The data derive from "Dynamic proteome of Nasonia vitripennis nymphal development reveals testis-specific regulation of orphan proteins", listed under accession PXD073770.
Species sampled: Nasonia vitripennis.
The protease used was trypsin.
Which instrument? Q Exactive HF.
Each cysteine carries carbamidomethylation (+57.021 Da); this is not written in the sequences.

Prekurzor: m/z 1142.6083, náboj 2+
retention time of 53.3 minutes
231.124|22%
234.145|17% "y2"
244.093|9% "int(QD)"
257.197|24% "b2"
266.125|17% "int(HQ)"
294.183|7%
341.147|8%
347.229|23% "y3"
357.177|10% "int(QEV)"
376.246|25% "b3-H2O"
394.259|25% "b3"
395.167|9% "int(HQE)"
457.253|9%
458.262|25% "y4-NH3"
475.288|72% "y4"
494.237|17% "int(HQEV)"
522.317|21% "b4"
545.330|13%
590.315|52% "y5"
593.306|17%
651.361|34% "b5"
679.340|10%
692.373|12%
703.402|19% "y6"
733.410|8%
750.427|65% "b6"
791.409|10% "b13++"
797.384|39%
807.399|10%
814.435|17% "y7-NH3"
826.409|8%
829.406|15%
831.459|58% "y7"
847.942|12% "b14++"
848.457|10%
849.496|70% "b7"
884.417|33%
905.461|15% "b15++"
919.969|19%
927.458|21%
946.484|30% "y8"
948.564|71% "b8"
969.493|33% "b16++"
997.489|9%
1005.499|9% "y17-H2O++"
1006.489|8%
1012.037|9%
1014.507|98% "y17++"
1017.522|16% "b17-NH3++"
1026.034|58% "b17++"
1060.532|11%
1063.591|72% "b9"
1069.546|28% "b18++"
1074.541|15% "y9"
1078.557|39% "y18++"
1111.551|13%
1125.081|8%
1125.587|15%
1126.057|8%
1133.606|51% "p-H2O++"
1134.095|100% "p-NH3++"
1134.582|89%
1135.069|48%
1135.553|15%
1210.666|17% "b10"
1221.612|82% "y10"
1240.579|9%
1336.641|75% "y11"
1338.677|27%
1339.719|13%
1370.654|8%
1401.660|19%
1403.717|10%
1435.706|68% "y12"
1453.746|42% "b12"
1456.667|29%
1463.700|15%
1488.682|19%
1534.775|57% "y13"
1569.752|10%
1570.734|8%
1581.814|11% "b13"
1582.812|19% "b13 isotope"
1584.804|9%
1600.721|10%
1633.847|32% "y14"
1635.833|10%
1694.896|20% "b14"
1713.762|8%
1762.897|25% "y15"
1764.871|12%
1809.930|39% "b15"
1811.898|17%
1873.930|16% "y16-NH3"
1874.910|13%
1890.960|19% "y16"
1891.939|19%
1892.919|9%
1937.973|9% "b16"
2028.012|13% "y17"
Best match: KKHQEVVVDFQDQIDQLSK
Certainty: fairly confident, 90%
Modified residues: none; Chemical formula: C100H162N28O33; Calculated monoisotopic mass: 2283.1859 Da; Precursor mass error: +7.1 ppm; Share of listed intensity explained: 70%; Bond coverage: 18 of 18; From protein: Paramyosin (100114679, A0A7M7H8N9); Location: 122-140; Observed mass: 2283.202 Da; Stretches of unproven order: none